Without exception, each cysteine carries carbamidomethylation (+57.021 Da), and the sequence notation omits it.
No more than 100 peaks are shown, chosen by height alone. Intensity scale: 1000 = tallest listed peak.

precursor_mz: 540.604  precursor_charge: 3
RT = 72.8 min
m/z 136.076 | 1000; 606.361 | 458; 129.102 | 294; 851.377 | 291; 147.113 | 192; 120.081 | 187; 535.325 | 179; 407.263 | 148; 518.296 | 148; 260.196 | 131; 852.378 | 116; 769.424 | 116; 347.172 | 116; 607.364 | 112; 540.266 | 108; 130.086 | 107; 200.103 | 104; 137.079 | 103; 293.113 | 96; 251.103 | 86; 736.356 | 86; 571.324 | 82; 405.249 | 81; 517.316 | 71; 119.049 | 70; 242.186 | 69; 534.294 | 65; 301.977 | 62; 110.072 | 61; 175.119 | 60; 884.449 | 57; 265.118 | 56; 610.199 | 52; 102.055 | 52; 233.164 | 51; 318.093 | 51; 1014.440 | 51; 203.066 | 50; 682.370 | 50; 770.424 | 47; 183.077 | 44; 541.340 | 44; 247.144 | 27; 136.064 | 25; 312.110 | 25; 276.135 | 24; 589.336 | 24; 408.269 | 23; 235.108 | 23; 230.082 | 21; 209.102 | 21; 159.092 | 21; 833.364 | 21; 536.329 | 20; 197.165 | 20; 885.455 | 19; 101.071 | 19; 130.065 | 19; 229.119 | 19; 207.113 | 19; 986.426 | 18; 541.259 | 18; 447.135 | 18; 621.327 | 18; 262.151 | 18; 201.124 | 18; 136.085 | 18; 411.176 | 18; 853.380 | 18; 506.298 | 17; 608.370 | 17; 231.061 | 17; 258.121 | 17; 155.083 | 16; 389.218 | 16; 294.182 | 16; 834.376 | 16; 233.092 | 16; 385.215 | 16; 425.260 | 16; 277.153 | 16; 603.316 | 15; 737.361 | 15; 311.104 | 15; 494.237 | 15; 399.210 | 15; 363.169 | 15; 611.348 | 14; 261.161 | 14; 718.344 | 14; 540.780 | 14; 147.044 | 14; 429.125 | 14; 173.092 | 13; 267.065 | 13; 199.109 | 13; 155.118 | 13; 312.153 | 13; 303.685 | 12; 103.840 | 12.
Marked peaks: 136.08 [immonium Y], 606.36 [y5], 129.10 [y1-H2O], 851.38 [b7], 147.11 [y1], 120.08 [immonium F], 535.33 [y4], 407.26 [y3], 518.30 [y4-NH3], 260.20 [y2], 852.38 [b7 iso1], 769.42 [y6], 347.17 [internal AQF], 607.36 [y5 iso1], 130.09 [y1-NH3], 200.10 [internal AQ], 137.08 [immonium Y iso1], 293.11 [internal YE], 736.36 [b6], 405.25 [b3], 517.32 [y4-H2O], 242.19 [b2], 534.29 [b4], 884.45 [y7], 265.12 [internal YE-CO], 102.06 [immonium E], 233.16 [internal FL-CO], 318.09 [internal SDD], 1014.44 [b8], 203.07 [internal SD], 770.42 [y6 iso1], 276.14 [internal QF], 589.34 [y5-NH3], 408.27 [y3 iso1], 235.11 [internal YA], 833.36 [b7-H2O], 536.33 [y4 iso1], 885.46 [y7 iso1], 101.07 [immonium Q], 207.11 [internal YA-CO], 447.14 [internal ESDD], 621.33 [b5], 853.38 [b7 iso2], 506.30 [a4], 608.37 [y5 iso2], 231.06 [internal DD], 389.22 [internal QFL], 385.22 [y6++], 277.15 [internal IY], 603.32 [b5-H2O], 737.36 [b6 iso1], 261.16 [internal FL], 718.34 [b6-H2O], 303.69 [y5++]
Rank 1: KIYESDDYAQFLK (near certain, 99%)
Mods: none | Chemical formula: C75H110N16O24 | Calculated mass: 1618.7879 Da | Explained intensity: 80% | Measured neutral mass: 1618.790 Da | Order not shown by the fragments: K1-I2

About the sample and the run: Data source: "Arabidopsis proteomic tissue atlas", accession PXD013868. This sample is of Arabidopsis thaliana origin. Sample details: strain: Columbia-0; genotype: wild type. The digesting enzyme was trypsin. Spectra from Q Exactive HF, fragmentation method HCD.